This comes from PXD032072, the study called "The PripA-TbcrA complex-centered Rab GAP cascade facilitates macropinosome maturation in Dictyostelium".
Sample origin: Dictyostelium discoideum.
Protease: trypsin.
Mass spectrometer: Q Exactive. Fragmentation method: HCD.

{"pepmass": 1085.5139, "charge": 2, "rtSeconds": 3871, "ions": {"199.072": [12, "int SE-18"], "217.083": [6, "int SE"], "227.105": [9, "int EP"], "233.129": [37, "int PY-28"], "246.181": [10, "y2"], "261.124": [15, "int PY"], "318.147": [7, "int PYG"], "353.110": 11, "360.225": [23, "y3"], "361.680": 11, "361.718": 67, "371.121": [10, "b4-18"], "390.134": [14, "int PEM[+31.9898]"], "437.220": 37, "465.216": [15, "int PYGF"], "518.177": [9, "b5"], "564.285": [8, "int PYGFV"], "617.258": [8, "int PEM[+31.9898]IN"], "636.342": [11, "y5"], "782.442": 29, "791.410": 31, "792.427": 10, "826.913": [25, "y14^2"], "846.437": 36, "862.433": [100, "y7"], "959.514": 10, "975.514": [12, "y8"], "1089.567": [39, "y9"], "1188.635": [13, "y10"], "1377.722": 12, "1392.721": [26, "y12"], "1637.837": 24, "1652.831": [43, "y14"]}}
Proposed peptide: EGDSEPYGFVNLPEM[+31.9898]INVK
Posterior probability: 90%
Could also be: none found
Chemical formula: C95H144N22O34S; Mass error: +9.0 ppm; Bond coverage: 9 of 18; From protein: PH domain-containing protein DDB_G0275795 (DDB_G0275795, Q1ZXL0); Order taken from the database: E1-E5, P6-Y7, G8-F9, P13-E14, M15-I16, V18-K19